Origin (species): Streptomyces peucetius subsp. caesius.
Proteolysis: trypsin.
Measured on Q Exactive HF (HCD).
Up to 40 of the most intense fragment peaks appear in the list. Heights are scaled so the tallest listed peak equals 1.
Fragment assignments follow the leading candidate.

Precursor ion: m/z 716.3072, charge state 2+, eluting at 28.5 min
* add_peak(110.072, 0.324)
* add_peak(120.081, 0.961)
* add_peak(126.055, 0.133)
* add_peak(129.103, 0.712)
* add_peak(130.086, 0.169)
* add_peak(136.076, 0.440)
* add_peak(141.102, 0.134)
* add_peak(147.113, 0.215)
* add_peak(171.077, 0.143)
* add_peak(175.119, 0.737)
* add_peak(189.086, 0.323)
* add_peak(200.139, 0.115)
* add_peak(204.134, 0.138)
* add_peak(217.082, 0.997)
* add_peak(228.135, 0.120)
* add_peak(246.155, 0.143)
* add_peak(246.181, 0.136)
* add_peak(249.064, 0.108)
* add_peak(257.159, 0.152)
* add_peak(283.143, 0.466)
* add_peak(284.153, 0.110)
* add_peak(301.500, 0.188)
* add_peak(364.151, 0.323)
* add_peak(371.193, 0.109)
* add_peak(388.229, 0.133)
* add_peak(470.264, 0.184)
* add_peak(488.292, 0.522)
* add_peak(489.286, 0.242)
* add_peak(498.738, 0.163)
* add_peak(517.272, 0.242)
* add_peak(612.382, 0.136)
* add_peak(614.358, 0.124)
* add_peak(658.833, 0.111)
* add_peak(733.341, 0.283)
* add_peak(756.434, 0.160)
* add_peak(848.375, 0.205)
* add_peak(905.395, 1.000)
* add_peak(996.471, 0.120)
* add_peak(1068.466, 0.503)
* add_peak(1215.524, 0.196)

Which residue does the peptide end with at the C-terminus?
R, that is, arginine.

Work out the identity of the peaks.
y1: 175.119
y2: 246.155
y4: 388.229
y5: 517.272
y7: 733.341
y8: 848.375
y9: 905.395
y10: 1068.466
y11: 1215.524
b2: 217.082
b3: 364.151
a2: 189.086
imm F: 120.081
imm Y: 136.076

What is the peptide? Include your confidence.
SEFYGDTDEAAAR [very strong]

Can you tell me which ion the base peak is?
m/z 905.395 is assigned as y9, that is, the last 9 residues (GDTDEAAAR), charge 1+.

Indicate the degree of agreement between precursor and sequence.
Theoretical m/z 716.3048; mass error +3.4 ppm.

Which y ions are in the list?
y1, y2, y4, y5, y7, y8, y9, y10 and y11.

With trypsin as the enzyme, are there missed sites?
No, none.